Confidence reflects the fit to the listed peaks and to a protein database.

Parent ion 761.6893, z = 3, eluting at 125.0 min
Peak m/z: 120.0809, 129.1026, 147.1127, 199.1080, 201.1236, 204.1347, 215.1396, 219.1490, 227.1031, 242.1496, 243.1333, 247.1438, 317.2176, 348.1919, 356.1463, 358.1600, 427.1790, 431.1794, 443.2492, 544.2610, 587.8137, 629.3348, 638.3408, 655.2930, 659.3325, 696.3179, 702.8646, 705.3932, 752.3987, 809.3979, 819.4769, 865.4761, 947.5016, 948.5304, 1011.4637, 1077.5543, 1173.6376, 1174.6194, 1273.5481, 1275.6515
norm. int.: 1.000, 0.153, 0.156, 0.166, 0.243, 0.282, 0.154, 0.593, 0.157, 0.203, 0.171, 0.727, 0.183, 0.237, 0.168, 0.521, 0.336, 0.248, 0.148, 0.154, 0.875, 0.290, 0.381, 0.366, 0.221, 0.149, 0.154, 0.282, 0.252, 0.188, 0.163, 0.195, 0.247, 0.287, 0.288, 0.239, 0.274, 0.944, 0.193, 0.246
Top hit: LEDIPVDDIDFSDLEEQYK [good, 90%]
PTMs: none
Error: -0.8 ppm
Bond coverage: 7 of 18
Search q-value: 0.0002
Identified fragments: 120.08 (Imm-F), 129.10 (y1-H2O), 147.11 (y1), 215.14 (a2), 243.13 (b2), 358.16 (b3), 427.18 (PVDD internal), 655.29 (PVDDID internal), 696.32 (y5), 809.40 (y6), 1011.46 (y8), 1273.55 (y10)

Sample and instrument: The proteins were cleaved with trypsin. The method of fragmentation was HCD.